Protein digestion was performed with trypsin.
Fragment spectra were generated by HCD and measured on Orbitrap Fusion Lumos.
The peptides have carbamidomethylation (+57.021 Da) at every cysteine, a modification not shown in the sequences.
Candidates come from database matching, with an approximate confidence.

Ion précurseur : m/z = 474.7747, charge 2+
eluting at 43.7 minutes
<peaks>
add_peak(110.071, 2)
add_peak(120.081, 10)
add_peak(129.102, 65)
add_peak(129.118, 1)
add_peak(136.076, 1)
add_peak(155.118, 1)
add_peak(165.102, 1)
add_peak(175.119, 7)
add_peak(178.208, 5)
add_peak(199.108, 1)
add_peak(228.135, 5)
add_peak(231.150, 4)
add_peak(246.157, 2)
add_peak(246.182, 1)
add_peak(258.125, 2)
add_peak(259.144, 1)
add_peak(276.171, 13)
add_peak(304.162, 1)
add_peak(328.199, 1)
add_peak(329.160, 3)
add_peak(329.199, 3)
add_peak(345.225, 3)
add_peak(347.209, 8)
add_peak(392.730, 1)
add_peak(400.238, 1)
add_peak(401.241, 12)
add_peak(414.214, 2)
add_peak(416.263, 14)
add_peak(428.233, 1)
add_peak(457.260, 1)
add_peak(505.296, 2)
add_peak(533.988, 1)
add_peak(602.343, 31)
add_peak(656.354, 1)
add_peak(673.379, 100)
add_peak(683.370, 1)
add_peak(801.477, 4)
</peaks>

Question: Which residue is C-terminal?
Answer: Arginine, symbol R.

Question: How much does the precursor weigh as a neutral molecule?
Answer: The m/z less the proton mass (1.00728), all multiplied by 2, is 947.535 Da.

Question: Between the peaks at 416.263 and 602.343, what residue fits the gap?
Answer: The two peaks differ by 186.080; this matches tryptophan (W), residue mass 186.079.

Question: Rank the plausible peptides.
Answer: FKAWAVAR, probability 99%

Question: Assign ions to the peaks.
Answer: {"imm. F": 120.081, "y_1": 175.119, "y_2": 246.157, "internal-AW": 258.125, "b_2-NH3": 259.144, "b_2": 276.171, "y_3-NH3": 328.199, "internal-AWA": 329.160, "b_3-H2O": 329.199, "y_3": 345.225, "b_3": 347.209, "y_7-NH3++": 392.730, "y_7++": 401.241, "y_4": 416.263, "internal-AWAV": 428.233, "internal-KAWA": 457.260, "y_5": 602.343, "y_6-NH3": 656.354, "y_6": 673.379, "y_7": 801.477}

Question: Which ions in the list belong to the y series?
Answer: y1, y2, y3, y4, y5, y6 and y7.

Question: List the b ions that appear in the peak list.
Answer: b2 and b3.